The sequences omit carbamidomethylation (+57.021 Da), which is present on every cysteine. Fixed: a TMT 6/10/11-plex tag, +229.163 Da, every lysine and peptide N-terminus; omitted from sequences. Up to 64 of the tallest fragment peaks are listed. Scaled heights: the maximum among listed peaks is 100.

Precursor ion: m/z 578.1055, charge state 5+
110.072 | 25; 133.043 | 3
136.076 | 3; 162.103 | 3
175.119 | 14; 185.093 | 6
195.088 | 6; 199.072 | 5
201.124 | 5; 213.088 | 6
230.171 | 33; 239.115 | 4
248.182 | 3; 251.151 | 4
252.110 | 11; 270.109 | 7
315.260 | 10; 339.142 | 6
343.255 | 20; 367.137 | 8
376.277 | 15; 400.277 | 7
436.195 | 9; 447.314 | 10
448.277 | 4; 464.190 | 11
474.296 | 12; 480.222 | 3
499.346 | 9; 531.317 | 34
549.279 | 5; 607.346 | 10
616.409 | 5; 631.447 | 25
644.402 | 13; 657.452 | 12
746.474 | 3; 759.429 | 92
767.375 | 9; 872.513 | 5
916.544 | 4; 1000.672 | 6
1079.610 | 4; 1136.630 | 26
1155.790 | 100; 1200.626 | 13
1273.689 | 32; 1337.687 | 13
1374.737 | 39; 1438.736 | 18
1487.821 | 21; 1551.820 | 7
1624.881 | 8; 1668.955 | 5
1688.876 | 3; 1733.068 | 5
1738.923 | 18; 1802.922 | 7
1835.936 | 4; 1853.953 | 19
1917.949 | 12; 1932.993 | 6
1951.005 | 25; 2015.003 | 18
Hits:
1) IMGLDLPDGGHLTHGYM[Oxidation]SDVKR 0.99
Modifications: oxidation on M17
Protein match: Serine hydroxymethyltransferase, mitochondrial (SHMT2, P34897)
Stretches of unproven order: G15-S18, V20-K21
Marked peaks: immonium H 110.07; immonium Y 136.08; y1 175.12; whole tag 230.17; internal GGH 252.11; internal PDG 270.11; a1 315.26; b1 343.26; internal DGGH 367.14; internal PDGGH 464.19; b2 474.30; b3 531.32; a4 616.41; y3 631.45; b4 644.40; y4 746.47; b5 759.43; b6 872.51; y6-CH4SO 916.54; y7-CH4SO 1079.61; y8-CH4SO 1136.63; y8 1200.63; y9-CH4SO 1273.69; y9 1337.69; y10-CH4SO 1374.74; y10 1438.74; y11-CH4SO 1487.82; y11 1551.82; y12-CH4SO 1624.88; y12 1688.88; y14-CH4SO 1738.92; y14 1802.92; y15-CH4SO 1853.95; y15 1917.95; y16-CH4SO 1951.01; y16 2015.00

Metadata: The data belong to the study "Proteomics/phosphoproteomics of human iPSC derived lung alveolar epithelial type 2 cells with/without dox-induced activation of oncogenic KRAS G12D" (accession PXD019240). The biological material was derived from Homo sapiens. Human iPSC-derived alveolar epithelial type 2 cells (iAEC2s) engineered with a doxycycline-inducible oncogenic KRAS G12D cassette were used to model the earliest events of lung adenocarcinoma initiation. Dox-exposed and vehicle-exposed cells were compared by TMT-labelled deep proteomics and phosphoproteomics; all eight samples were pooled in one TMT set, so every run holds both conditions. The sample: strain: iPSC line with NKX2-1 GFP and SFTPC tdTomato reporters; material: iPSC-derived alveolar epithelial type 2 cells; genotype: doxycycline-inducible KRAS G12D in AAVS1; extract: whole proteome; tmt mix: doxycycline vs vehicle. Digestion protease: trypsin. Mass spectrometer: Q Exactive HF-X. Fragments with a clear isotope pattern were recalculated as singly charged ions.